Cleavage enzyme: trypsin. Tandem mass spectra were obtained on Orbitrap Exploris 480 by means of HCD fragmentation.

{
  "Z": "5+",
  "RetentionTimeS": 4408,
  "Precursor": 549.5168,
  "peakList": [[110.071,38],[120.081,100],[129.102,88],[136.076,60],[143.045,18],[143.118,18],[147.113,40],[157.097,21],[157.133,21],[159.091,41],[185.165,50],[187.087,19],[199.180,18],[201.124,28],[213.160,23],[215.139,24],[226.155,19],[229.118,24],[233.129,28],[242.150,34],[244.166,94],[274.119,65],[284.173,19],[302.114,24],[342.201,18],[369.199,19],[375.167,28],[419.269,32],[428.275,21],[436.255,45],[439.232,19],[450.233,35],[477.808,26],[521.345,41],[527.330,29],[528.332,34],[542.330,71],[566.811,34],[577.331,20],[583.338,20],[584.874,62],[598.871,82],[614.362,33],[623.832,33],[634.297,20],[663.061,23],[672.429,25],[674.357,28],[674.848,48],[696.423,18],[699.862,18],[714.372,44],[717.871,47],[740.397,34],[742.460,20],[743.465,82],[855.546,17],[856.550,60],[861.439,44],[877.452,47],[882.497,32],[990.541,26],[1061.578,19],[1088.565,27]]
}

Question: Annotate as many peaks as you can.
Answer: y1 +K at 147.11, y2 +P at 244.17, y5 +GLY at 577.33, y6 +Y at 740.40, y7 +H at 877.45, y7++ at 439.23, y8 +I at 990.54, y9 +A at 1061.58, y10++ +A at 566.81, y11++ +N at 623.83, y12++ +T at 674.36, y13++ +S at 717.87, b5 at 527.33, b6 +S at 614.36, b7 +K at 742.46, b8 +L at 855.55, b8++ at 428.28, b9++ +V at 477.81, b10++ +E at 542.33, b11++ +I at 598.87, y1-H2O at 129.10, y2-H2O at 226.16, b8-H2O++ at 419.27, int. LVE at 342.20, imm H at 110.07, imm Y at 136.08

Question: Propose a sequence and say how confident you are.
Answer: GRISLSKLVEILSTNAAIHYGLYPK, very high, 99%
Likely interfering peptide: AGIIAILEGIK/2 at m/z 549.35, with b3 at 242.15, y6 at 672.43, y7 at 743.47, y8 at 856.55